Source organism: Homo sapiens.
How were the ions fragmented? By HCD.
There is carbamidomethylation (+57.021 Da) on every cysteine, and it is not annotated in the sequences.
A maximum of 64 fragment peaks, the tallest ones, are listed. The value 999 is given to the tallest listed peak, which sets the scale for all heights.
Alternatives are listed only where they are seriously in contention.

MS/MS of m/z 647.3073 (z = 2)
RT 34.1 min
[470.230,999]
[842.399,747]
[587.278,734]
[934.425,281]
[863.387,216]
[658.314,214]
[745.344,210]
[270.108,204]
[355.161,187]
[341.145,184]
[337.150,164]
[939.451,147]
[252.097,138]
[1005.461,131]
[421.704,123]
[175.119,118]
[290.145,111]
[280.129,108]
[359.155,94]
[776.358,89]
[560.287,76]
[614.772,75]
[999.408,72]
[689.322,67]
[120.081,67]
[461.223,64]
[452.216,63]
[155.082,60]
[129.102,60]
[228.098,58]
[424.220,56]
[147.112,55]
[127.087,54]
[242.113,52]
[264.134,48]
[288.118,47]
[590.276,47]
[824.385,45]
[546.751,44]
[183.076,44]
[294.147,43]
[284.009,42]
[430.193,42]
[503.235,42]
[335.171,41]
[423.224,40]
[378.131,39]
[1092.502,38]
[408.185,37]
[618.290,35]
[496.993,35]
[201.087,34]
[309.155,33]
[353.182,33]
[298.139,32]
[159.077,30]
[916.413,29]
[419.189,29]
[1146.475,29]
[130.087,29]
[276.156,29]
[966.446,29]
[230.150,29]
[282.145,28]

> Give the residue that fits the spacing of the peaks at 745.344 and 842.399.
For a gap of 97.055, the match is proline (P), with residue mass 97.053.

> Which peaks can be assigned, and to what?
internal GP-CO (127.087); internal GP (155.082); internal SA (159.077); y1 (175.119); internal AE-H2O (183.076); internal AE (201.087); internal SGP (242.113); internal PPS-H2O (264.134); b3-H2O (280.129); internal PPS (282.145); y2 (290.145); b3 (298.139); b4-H2O (337.150); internal PPSA (353.182); b4 (355.161); y3 (419.189); y8 2+ (421.704); a5 (424.220); b5 (452.216); y9-H2O 2+ (461.223); y9 2+ (470.230); y5 (587.278); b7-H2O (618.290); y6 (658.314); b8-H2O (689.322); y7 (745.344); y8-H2O (824.385); y8 (842.399); y9 (939.451)

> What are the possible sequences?
* (-17.03)-QVSGPPSAPAEDR (near certain)

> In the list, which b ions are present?
b3, b4 and b5.

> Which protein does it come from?
Protein TFG (TFG, Q92734), residues 191 to 203.

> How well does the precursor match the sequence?
Since the calculated m/z is 647.3071, the error works out to +0.3 ppm.

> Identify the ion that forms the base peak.
It is y9 2+ at m/z 470.230: the last 9 residues (PPSAPAEDR), charge 2+.